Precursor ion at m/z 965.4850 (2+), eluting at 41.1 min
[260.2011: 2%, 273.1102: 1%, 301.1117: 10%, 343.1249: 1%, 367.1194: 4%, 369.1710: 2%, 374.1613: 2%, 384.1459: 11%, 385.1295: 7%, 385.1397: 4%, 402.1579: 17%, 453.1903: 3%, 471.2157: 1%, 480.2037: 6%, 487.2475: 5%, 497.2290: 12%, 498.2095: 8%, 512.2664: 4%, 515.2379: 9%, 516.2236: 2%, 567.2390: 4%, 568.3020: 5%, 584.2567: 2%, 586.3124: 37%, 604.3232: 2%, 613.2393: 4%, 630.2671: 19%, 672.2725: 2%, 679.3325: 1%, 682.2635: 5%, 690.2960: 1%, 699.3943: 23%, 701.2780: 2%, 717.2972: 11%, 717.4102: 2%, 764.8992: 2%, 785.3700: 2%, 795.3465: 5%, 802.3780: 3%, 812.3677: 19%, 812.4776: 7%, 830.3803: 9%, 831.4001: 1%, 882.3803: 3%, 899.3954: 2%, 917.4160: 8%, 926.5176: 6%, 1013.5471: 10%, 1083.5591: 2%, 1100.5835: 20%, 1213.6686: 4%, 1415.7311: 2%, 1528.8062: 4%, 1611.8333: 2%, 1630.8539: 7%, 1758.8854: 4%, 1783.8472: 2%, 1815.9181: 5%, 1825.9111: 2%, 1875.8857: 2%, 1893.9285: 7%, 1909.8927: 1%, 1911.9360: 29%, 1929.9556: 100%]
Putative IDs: unassigned
Measured neutral mass: 1928.955 Da

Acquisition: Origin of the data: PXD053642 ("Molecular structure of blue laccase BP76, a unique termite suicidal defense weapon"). Source organism: Neocapritermes taracua. The study determines the structure of the native blue laccase BP76 that termite workers store externally for suicidal colony defence. A single LC-MS/MS run of digested purified protein was used to characterise the modification product of a K189–C292 crosslink and to confirm suspected sequence mutations. Sample conditions: material: purified blue laccase BP76 protein; extract: LysC and trypsin digest. Protein digestion was performed with trypsin. The experiment used timsTOF SCP as its mass spectrometer.